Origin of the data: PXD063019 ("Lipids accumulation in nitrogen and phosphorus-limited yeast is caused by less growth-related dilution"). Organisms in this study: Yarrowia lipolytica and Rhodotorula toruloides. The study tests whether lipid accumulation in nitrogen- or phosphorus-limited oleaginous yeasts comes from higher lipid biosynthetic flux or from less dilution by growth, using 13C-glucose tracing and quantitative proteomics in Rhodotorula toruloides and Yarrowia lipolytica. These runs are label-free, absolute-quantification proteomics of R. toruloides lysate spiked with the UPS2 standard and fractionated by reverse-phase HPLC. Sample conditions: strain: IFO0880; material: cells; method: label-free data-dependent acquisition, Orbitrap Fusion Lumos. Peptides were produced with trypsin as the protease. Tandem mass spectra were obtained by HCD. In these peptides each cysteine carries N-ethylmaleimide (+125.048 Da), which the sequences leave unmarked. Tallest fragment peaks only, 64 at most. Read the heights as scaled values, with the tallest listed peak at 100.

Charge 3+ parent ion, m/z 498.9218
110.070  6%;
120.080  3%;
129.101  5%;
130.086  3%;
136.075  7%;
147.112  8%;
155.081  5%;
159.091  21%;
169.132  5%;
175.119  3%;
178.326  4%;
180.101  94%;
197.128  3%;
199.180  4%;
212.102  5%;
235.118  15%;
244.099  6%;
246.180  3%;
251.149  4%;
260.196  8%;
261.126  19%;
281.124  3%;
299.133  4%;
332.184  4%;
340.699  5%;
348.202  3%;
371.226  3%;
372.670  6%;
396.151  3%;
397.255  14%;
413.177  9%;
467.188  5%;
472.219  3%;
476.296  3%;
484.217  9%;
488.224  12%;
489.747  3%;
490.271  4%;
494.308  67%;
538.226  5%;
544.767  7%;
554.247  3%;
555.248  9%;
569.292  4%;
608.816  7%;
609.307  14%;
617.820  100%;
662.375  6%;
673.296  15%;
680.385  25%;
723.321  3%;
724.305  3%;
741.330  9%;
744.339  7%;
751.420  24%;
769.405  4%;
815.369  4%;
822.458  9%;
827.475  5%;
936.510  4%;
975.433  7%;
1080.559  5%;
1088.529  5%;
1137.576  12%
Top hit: LM(+15.99)PGGSNAAWPHIK (0.99)
Modifications: oxidation on M2; Molecular formula: C67H103N19O18S; Theoretical neutral mass: 1493.7449 Da; Precursor error: -0.9 ppm; Share of listed intensity explained: 66%; Bond coverage: 12 of 13; Order not fixed by the main ion series: L1-M2
Annotated peaks:
110.070  imm. H
129.101  y1-H2O
130.086  y1-NH3
147.112  y1
155.081  int PG
159.091  imm. W
197.128  b2-CH4SO
212.102  int PGG
235.118  int PH
251.149  int HI
260.196  y2
261.126  b2
299.133  int PGGS
332.184  y5-NH3(2+)
340.699  y5(2+)
348.202  int PHI
397.255  y3
413.177  int PGGSN
472.219  b5
476.296  y4-H2O
484.217  int PGGSNA
494.308  y4
569.292  y11(2+)
608.816  y12-H2O(2+)
609.307  y12-NH3(2+)
617.820  y12(2+)
673.296  b7
680.385  y5
744.339  b8
751.420  y6
815.369  b9
822.458  y7
936.510  y8
1080.559  y10
1137.576  y11